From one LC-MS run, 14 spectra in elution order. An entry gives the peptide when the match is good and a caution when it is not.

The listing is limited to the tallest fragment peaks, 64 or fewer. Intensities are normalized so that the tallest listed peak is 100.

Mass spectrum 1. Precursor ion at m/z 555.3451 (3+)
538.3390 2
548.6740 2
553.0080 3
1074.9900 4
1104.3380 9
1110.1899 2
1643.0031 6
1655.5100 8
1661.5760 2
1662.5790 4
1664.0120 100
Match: no peptide assigned

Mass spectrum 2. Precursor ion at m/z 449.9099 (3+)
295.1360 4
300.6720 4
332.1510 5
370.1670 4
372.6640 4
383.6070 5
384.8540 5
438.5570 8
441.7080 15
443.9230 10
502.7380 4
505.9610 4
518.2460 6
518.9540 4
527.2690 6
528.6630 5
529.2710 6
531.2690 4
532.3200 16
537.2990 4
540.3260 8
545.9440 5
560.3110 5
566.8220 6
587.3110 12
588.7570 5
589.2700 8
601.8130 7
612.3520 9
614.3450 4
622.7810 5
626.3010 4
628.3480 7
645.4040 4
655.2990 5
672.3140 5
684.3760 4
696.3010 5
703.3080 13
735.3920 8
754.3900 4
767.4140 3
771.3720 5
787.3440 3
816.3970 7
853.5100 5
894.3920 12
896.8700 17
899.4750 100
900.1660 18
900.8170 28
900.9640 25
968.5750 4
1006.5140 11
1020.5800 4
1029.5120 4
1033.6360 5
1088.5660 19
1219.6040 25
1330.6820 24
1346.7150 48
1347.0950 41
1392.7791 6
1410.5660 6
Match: KMEEANLASRAK
How sure: very likely, 85%
Other contenders: none found
Modifications: none; Molecular formula: C55H98N18O19S; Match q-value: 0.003; Organism: Homo sapiens
Assigned peaks:
| m/z | ion |
|---|---|
| 295.14 | b5++ |
| 532.32 | y5+ |
| 589.27 | b5+ |
| 645.40 | y6+ |
| 703.31 | b6+ |
| 816.40 | b7+ |
| 1088.57 | y10+ |
| 1219.60 | y11+ |

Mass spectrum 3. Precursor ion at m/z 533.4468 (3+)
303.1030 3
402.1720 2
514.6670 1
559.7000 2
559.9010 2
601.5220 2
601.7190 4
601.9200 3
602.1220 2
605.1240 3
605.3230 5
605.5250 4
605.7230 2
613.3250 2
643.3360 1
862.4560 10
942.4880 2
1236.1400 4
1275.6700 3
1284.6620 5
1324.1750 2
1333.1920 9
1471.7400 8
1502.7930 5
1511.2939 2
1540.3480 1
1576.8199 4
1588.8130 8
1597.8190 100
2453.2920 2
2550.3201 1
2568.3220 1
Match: no peptide assigned

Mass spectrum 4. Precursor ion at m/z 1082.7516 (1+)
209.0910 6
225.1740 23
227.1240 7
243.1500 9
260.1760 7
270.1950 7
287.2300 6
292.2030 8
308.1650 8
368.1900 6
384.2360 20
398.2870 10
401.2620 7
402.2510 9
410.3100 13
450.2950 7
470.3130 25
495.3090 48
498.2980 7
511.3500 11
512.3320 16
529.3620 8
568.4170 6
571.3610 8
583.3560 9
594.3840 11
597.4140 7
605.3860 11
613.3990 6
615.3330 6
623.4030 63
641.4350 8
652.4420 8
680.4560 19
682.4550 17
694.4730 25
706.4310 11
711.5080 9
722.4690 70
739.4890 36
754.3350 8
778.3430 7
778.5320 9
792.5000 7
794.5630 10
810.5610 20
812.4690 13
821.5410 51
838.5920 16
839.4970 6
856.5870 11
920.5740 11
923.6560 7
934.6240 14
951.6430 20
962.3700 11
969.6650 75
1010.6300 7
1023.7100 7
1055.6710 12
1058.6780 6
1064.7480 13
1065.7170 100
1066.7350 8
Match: RLNKKVVLL
How sure: very likely, 95%
Other contenders: none found
Modifications: none; Molecular formula: C50H95N15O11; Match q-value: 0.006; Organism: Homo sapiens
Assigned peaks:
| m/z | ion |
|---|---|
| 243.15 | int. NK |
| 270.20 | b2+ |
| 384.24 | b3+ |
| 470.31 | int. NKKV |
| 495.31 | b4-NH3+ |
| 512.33 | b4+ |
| 623.40 | b5-NH3+ |
| 711.51 | a6+ |
| 722.47 | b6-NH3+ |
| 739.49 | b6+ |
| 810.56 | a7+ |
| 821.54 | b7-NH3+ |
| 838.59 | b7+ |
| 923.66 | a8+ |
| 934.62 | b8-NH3+ |
| 951.64 | b8+ |
| 1064.75 | p-H2O+ |
| 1065.72 | p-NH3+ |
| 1066.74 | p-NH3+ M+1 |

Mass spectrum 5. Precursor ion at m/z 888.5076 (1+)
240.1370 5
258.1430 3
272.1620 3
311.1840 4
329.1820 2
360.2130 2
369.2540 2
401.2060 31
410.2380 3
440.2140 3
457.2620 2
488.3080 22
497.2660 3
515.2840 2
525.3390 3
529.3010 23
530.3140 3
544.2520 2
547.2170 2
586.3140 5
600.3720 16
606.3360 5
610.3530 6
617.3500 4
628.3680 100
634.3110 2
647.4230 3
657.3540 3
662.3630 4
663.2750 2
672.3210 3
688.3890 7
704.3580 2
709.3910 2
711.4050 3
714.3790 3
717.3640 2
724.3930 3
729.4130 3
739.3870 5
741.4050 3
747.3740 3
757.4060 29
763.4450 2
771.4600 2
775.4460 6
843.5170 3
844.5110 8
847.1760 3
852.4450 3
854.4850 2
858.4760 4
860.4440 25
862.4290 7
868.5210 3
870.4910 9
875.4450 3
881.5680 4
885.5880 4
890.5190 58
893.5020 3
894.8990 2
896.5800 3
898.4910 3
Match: LSAEKVEI
How sure: near certain, 98%
Other contenders: none found
Modifications: none; Molecular formula: C39H69N9O14; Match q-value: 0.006; Organism: Homo sapiens
Assigned peaks:
| m/z | ion |
|---|---|
| 240.14 | int. EK-H2O |
| 258.14 | int. EK |
| 272.16 | b3+ |
| 329.18 | int. AEK |
| 360.21 | y3+ |
| 401.21 | b4+ |
| 488.31 | y4+ |
| 529.30 | b5+ |
| 600.37 | a6+ |
| 610.35 | b6-H2O+ |
| 617.35 | y5+ |
| 628.37 | b6+ |
| 688.39 | y6+ |
| 729.41 | a7+ |
| 739.39 | b7-H2O+ |
| 757.41 | b7+ |
| 870.49 | p-H2O+ |

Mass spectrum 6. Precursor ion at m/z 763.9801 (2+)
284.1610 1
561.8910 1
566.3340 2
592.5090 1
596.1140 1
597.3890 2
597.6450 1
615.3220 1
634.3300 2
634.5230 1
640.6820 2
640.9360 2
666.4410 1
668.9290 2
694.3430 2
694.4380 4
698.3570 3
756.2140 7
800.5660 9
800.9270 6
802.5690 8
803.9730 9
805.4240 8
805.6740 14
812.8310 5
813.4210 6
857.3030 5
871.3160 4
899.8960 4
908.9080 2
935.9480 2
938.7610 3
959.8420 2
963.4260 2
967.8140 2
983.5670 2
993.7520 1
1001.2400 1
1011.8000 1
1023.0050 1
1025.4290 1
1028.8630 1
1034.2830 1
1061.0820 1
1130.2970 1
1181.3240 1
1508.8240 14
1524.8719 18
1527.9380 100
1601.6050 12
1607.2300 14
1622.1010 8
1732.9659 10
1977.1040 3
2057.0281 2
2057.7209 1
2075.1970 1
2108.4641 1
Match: unassigned

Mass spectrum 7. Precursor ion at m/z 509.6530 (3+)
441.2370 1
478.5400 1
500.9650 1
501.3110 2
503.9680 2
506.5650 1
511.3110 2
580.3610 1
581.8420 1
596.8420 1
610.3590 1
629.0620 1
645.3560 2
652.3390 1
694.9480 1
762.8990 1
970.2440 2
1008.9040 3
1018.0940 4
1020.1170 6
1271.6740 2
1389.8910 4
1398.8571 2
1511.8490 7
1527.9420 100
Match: unknown

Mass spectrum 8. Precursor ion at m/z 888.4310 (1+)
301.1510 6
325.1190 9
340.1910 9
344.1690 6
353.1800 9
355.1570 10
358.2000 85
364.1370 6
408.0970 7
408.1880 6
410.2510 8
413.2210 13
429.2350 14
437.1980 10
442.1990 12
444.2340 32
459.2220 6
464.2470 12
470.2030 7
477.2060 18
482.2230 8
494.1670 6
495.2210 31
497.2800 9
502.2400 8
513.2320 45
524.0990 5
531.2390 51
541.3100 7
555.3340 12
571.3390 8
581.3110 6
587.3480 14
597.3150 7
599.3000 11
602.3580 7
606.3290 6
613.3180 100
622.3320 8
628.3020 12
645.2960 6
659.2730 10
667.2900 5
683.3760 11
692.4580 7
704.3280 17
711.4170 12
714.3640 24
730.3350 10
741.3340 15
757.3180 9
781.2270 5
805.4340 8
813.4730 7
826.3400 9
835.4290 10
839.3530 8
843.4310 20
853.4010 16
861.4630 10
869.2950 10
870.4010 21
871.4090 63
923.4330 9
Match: SSTPSAPEL
How sure: very likely, 85%
Other contenders: VEGSSAPEL, long shot, 5%
The fragments do not clearly separate these candidates.
Modifications: none; Molecular formula: C37H61N9O16; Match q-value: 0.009; Organism: Homo sapiens
Assigned peaks for the leading candidate:
| m/z | ion |
|---|---|
| 340.19 | y3-H2O+ |
| 353.18 | int. PSAP |
| 355.16 | b4-H2O+ |
| 358.20 | y3+ |
| 429.24 | y4+ |
| 442.20 | b5-H2O+ |
| 482.22 | int. PSAPE |
| 513.23 | b6-H2O+ |
| 531.24 | b6+ |
| 613.32 | y6+ |
| 628.30 | b7+ |
| 714.36 | y7+ |
| 870.40 | p-H2O+ |
| 871.41 | p-NH3+ |

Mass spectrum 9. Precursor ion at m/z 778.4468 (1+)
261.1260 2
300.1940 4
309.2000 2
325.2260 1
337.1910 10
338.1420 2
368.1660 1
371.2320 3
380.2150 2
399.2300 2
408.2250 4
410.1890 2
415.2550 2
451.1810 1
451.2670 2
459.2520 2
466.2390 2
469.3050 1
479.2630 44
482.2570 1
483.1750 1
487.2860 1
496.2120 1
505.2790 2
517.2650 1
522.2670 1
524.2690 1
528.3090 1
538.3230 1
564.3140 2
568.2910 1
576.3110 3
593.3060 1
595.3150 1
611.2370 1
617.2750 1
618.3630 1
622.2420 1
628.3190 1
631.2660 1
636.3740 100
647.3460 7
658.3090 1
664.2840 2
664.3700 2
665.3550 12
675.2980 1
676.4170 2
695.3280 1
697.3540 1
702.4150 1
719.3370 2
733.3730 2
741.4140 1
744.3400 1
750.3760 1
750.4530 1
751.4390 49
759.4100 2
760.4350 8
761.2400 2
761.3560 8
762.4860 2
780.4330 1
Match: AAPPAAPAL
How sure: very likely, 85%
Other contenders: none found
Modifications: none; Molecular formula: C36H59N9O10; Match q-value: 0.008; Organism: Homo sapiens
Assigned peaks:
| m/z | ion |
|---|---|
| 300.19 | y3+ |
| 337.19 | b4+ |
| 371.23 | y4+ |
| 408.23 | b5+ |
| 451.27 | a6+ |
| 479.26 | b6+ |
| 505.28 | int. PPAAPA |
| 576.31 | b7+ |
| 636.37 | y7+ |
| 647.35 | b8+ |
| 760.44 | p-H2O+ |

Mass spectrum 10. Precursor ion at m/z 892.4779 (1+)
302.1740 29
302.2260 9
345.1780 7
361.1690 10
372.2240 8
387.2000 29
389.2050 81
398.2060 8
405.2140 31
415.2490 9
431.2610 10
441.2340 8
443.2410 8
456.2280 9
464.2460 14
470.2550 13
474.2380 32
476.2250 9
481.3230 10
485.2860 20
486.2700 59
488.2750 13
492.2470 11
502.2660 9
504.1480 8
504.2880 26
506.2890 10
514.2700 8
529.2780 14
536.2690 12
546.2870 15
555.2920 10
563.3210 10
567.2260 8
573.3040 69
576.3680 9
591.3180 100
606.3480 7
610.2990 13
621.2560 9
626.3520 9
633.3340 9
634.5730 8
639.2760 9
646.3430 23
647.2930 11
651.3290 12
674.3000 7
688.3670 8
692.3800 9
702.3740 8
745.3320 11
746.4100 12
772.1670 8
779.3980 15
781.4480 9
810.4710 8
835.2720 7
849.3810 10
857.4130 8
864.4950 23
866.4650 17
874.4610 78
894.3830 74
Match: FVASVSPSV
How sure: very likely, 95%
Other contenders: none found
Modifications: none; Molecular formula: C41H65N9O13; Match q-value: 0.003; Organism: Homo sapiens
Assigned peaks:
| m/z | ion |
|---|---|
| 302.17 | y3+ |
| 345.18 | int. ASVS |
| 387.20 | b4-H2O+ |
| 389.21 | y4+ |
| 405.21 | b4+ |
| 470.26 | y5-H2O+ |
| 486.27 | b5-H2O+ |
| 488.28 | y5+ |
| 504.29 | b5+ |
| 563.32 | a6+ |
| 573.30 | b6-H2O+ |
| 591.32 | b6+ |
| 646.34 | y7+ |
| 688.37 | b7+ |
| 874.46 | p-H2O+ |

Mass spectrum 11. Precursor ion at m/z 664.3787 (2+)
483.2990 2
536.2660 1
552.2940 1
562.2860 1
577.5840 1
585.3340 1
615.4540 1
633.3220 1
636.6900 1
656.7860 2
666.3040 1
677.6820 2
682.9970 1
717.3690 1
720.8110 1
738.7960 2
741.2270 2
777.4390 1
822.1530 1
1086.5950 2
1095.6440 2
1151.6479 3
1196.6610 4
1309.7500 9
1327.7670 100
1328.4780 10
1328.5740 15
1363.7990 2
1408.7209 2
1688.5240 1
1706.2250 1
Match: KILDDLFLHTL
How sure: very likely, 85%
Other contenders: none found
Modifications: none; Molecular formula: C63H102N14O17; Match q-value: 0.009; Organism: Homo sapiens
Assigned peaks:
| m/z | ion |
|---|---|
| 483.30 | y4+ |
| 585.33 | b5+ |
| 1086.60 | y9+ |
| 1095.64 | b9+ |
| 1196.66 | b10+ |
| 1327.77 | p+ |

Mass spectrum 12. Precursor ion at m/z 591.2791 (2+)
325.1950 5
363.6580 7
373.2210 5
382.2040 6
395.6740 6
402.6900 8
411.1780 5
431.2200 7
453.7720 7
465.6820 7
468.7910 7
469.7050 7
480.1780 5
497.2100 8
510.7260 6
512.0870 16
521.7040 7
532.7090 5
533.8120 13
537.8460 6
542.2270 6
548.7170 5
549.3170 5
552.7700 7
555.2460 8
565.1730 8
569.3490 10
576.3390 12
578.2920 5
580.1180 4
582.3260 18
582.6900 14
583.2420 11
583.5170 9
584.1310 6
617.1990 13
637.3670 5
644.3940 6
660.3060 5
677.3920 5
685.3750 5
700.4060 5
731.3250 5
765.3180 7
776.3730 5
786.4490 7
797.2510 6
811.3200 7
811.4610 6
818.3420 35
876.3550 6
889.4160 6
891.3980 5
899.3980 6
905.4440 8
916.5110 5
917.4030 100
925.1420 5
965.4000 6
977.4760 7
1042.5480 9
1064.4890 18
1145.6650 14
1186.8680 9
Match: FTHDWMVFV
How sure: toss-up, 60%
Other contenders: none found
Assigned peaks:
| m/z | ion |
|---|---|
| 818.34 | b6+ |
| 899.40 | b7-H2O+ |
| 917.40 | b7+ |
| 1064.49 | b8+ |

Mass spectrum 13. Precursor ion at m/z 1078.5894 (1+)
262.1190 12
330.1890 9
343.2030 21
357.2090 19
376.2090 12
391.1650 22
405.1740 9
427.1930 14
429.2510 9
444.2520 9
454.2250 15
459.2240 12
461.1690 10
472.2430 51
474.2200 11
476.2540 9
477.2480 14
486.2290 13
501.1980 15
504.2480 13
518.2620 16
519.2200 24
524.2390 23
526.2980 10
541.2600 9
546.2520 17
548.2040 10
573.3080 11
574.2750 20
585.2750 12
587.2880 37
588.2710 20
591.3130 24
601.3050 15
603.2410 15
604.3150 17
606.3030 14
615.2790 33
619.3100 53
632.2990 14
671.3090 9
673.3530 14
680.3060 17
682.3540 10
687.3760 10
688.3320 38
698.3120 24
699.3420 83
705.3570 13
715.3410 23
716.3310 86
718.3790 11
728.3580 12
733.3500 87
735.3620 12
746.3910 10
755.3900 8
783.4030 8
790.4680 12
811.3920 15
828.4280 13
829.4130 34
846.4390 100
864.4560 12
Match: TLQEFNITL
How sure: very likely, 95%
Other contenders: none found
Modifications: none; Molecular formula: C49H79N11O16; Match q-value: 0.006; Organism: Homo sapiens
Assigned peaks:
| m/z | ion |
|---|---|
| 343.20 | b3+ |
| 391.17 | int. EFN |
| 405.17 | int. QEF |
| 444.25 | a4+ |
| 454.23 | b4-H2O+ |
| 472.24 | b4+ |
| 476.25 | int. FNIT |
| 504.25 | int. EFNI |
| 518.26 | int. LQEF |
| 519.22 | int. QEFN |
| 591.31 | a5+ |
| 601.31 | b5-H2O+ |
| 619.31 | b5+ |
| 705.36 | a6+ |
| 715.34 | b6-H2O+ |
| 716.33 | b6-NH3+ |
| 718.38 | y6-H2O+ |
| 733.35 | b6+ |
| 828.43 | b7-H2O+ |
| 829.41 | b7-NH3+ |
| 846.44 | b7+ |
| 864.46 | y7+ |

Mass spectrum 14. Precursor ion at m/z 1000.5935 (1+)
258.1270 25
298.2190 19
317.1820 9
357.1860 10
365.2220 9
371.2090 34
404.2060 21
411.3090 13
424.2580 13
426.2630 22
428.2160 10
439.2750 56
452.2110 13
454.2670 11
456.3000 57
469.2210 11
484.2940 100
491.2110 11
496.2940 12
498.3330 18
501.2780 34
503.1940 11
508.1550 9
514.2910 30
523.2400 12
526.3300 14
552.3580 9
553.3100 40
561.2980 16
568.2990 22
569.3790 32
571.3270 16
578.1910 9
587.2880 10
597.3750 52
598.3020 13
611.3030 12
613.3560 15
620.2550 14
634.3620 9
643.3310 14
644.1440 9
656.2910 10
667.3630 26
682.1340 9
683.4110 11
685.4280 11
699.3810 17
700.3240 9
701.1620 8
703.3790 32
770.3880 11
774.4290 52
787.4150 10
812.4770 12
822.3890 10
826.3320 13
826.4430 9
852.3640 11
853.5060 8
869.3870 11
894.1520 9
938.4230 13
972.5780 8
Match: ILAWISQGL
How sure: very likely, 95%
Other contenders: none found
Modifications: none; Molecular formula: C48H77N11O12; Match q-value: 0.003; Organism: Homo sapiens
Assigned peaks:
| m/z | ion |
|---|---|
| 298.22 | b3+ |
| 317.18 | y3+ |
| 371.21 | int. LAW |
| 404.21 | y4+ |
| 456.30 | a4+ |
| 484.29 | b4+ |
| 569.38 | a5+ |
| 597.38 | b5+ |
| 703.38 | y6+ |
| 774.43 | y7+ |
| 812.48 | b7+ |

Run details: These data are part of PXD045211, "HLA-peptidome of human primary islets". The biological material was derived from Homo sapiens. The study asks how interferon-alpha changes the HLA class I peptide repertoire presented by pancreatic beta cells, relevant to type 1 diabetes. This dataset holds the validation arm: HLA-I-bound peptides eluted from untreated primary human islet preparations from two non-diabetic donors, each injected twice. Islets lysed by bead beating in IGEPAL buffer; HLA-I complexes immunoprecipitated with W6/32 beads, peptides acid-eluted, 5 kDa filtered, C18 cleaned; nanoElute Aurora C18 60 min gradient on timsTOF SCP, DDA-PASEF. Sample conditions: material: pancreatic islets; clinical group: non-diabetic donor; treatment: none (untreated); extract: HLA class I-bound peptides (W6/32 immunoprecipitation). Sample preparation did not include digestion with a protease. The instrument in this experiment was timsTOF SCP.